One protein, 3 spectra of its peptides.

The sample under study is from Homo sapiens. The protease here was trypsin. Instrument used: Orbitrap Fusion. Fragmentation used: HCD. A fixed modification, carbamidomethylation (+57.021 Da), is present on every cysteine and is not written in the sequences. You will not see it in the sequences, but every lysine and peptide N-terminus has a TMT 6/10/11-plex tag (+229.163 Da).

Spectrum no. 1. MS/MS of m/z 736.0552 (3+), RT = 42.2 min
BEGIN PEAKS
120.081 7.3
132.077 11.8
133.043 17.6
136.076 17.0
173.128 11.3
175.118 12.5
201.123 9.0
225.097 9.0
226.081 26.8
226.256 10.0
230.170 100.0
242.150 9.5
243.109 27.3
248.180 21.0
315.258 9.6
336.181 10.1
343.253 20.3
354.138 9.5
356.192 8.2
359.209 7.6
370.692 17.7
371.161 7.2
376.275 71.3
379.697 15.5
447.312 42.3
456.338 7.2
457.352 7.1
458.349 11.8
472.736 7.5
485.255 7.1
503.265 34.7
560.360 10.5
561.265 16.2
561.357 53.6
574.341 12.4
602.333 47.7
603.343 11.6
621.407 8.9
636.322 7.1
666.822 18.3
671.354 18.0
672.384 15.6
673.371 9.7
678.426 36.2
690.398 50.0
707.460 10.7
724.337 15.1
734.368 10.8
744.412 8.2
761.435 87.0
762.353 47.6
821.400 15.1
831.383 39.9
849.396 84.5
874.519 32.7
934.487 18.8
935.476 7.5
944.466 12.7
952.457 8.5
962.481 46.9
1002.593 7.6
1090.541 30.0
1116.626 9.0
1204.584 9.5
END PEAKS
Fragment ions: 376.275 is y1 +K, 447.312 is y2 +A, 561.357 is y3 +N, 690.398 is y4 +E, 761.435 is y5 +A, 874.519 is y6 +L, 1116.626 is y8 +NQ, 359.209 is b1 +E, 503.265 is b3 +GS, 602.333 is b4 +V, 849.396 is b6 +CS, 962.481 is b7 +L, 1090.541 is b8 +Q, 1204.584 is b9 +N, 672.384 is y4-H2O, 673.371 is y4-NH3, 744.412 is y5-NH3, 485.255 is b3-H2O, 831.383 is b6-H2O, 944.466 is b7-H2O, 574.341 is a4, 821.400 is a6, 934.487 is a7, 173.128 is int. SL-CO, 201.123 is int. SL, 242.150 is int. LQ, 243.109 is int. QN, 356.192 is int. LQN, 133.043 is Imm-C(cam), 230.170 is whole tag
Candidate sequences:
1. EGSVCSLQNQLAENAK (prob. 99%)

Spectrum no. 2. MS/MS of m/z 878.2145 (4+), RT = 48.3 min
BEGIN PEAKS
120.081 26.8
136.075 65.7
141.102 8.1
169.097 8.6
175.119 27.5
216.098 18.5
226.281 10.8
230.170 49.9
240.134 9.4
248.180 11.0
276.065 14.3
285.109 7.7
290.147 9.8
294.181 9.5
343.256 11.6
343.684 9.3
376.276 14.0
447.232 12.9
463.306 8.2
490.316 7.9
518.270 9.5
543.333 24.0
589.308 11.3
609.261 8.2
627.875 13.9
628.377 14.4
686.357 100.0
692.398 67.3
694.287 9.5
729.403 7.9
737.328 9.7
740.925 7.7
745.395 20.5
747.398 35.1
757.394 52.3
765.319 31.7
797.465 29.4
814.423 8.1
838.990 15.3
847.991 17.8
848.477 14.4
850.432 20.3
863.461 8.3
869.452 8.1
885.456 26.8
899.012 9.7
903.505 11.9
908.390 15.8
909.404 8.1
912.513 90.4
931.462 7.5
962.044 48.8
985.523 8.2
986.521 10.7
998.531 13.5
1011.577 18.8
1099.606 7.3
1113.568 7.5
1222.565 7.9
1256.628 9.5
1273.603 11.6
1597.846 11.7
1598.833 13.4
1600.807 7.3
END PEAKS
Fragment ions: 175.119 is y1 +R, 447.232 is y4 +GQS, 518.270 is y5 +A, 589.308 is y6 +A, 686.357 is y7 +P, 343.684 is y7^2, 757.394 is y8 +A, 885.456 is y9 +Q, 998.531 is y10 +L, 1113.568 is y11 +D, 1273.603 is y12 +C, 343.256 is b1 +L, 543.333 is b3 +AE, 627.875 is b7^2, 692.398 is b8^2 +E, 740.925 is b9^2 +P, 797.465 is b10^2 +I, 847.991 is b11^2 +T, 912.513 is b12^2 +E, 962.044 is b13^2 +V, 1011.577 is b14^2 +V, 838.990 is b11-H2O^2, 903.505 is b12-H2O^2, 141.102 is int. AP-CO, 169.097 is int. AP, 216.098 is int. SQ, 240.134 is int. APA, 276.065 is int. CD, 230.170 is whole tag, 628.377 is b7^2 M+1
Candidate sequences:
1. LAEPQKEEPITEVVSQCDLQAPAAGQSR (prob. 99%)

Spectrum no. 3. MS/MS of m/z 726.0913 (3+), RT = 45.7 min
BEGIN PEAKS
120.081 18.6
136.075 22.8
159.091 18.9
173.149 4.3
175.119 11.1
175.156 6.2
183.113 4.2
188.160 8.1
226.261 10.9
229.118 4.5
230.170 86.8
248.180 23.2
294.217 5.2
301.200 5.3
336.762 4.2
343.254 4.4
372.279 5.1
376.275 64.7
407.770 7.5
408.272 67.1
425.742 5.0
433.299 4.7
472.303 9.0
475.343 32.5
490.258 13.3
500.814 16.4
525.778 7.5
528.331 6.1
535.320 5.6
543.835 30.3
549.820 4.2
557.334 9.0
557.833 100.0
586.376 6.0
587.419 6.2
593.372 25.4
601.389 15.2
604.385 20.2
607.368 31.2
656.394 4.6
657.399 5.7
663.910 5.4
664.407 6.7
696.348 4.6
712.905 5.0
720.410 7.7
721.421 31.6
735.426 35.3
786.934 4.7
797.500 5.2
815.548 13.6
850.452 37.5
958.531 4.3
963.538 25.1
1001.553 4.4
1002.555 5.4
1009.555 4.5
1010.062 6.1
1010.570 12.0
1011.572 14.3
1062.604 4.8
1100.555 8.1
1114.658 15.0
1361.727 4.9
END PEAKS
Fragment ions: 376.275 is y1 +K, 475.343 is y2 +V, 604.385 is y3 +E, 735.426 is y4 +M, 850.452 is y5 +D, 963.538 is y6 +L, 1062.604 is y7 +V, 1361.727 is y10 +QGN, 294.217 is b1^2 +K, 408.272 is b3^2 +LD, 472.303 is b4^2 +Q, 500.814 is b5^2 +G, 1114.658 is b6 +N, 557.833 is b6^2, 607.368 is b7^2 +V, 663.910 is b8^2 +L, 721.421 is b9^2 +D, 586.376 is y3-H2O, 712.905 is b9-NH3^2, 720.410 is p-NH3^3, 229.118 is int. LD, 230.170 is whole tag, 664.407 is b8^2 M+1
Candidate sequences:
1. KLDQGNVLDMEVK (prob. 99%)

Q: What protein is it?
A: Retroelement silencing factor 1 (RESF1, Q9HCM1).